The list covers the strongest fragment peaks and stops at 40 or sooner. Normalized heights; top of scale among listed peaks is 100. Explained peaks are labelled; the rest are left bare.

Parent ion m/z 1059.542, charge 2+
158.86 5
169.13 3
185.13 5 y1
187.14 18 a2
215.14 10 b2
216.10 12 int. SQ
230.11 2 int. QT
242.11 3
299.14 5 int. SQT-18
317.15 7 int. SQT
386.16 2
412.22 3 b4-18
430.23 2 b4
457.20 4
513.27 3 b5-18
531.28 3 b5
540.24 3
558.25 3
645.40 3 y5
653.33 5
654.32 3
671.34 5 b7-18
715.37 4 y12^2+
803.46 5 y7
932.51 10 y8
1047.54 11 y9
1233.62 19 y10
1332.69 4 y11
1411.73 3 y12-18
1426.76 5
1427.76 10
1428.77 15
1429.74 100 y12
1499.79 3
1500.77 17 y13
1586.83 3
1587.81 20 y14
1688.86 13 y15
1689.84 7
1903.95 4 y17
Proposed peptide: TISQTSAPVWDESASFLIR[Label:13C(6)15N(4)]
Reliability: 0.99
Modifications: a heavy SILAC label on R19; Theoretical neutral mass: 2117.0669 Da; Bonds covered: 12 of 18; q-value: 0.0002; Source protein: Extended synaptotagmin-1 (ESYT1, Q9BSJ8); Observed mass: 2117.069 Da

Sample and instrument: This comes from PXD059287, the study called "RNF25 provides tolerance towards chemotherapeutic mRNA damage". The sample was obtained from Homo sapiens. Experimental condition: strain: HAP1; material: cells; dose: 5 µM; time: 4 hours; extract: diGly (ubiquitin remnant) peptide enrichment. The peptides result from digestion with trypsin. The measurements used Q Exactive Plus as the mass spectrometer and HCD for fragmentation.